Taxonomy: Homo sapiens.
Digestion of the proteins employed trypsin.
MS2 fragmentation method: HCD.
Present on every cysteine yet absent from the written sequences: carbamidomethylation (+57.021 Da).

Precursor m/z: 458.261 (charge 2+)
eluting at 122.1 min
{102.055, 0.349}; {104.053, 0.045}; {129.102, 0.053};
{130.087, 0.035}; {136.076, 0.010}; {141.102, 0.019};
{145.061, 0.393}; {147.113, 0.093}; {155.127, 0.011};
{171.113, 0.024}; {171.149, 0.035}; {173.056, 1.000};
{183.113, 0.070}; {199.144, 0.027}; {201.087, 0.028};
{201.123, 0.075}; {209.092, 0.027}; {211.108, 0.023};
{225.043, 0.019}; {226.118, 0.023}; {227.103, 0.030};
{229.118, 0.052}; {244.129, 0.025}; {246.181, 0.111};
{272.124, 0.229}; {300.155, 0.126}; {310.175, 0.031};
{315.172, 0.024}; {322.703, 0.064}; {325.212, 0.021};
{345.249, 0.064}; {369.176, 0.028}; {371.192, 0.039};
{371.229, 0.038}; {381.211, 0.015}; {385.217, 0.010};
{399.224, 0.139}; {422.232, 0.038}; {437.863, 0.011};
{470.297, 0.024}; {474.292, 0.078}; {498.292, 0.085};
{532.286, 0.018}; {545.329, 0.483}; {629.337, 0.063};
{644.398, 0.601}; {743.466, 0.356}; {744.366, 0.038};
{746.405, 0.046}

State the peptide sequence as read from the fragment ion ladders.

At charge 2+, a precursor m/z of 458.261 gives a neutral mass of 914.507 Da.

Reading the y ions from the C-terminus, with water plus a proton (19.018) as the start:
y1 147.113: +128.095 = K
y2 246.181: +99.068 = V
y3 345.249: +99.068 = V
y4 474.292: +129.043 = E
y5 545.329: +71.037 = A
y6 644.398: +99.069 = V
y7 743.466: +99.068 = V
Going from the last y ion to the whole peptide (MH+): 172.05 = possibly D + G

b series, read from the N-terminus, beginning at a proton (1.007):
b ion 173.056: +172.049 = possibly D + G
b ion 272.124: +99.068 = V
b ion 371.192: +99.068 = V

Together the steps give [172.049 Da]VVAEVVK, with each open stretch written as its mass.

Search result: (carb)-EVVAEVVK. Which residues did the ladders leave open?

172.049 Da is (carb)-E, whose residues add up to 172.048.
Whole peptide: calculated 914.507 Da, measured 914.507.

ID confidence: confident, 99%
What each peak is:
  102.06 imm. E
  129.10 y1-H2O
  130.09 y1-NH3
  145.06 a1
  147.11 y1
  171.11 int(VA)
  171.15 int(VV-CO)
  173.06 b1
  199.14 int(VV)
  201.09 int(AE)
  201.12 int(EV-CO)
  211.11 int(EV-H2O)
  229.12 int(EV)
  244.13 a2
  246.18 y2
  272.12 b2
  300.16 int(VAE)
  322.70 y6 2+
  345.25 y3
  371.19 b3
  399.22 int(VVAE)
  474.29 y4
  545.33 y5
  644.40 y6
  743.47 y7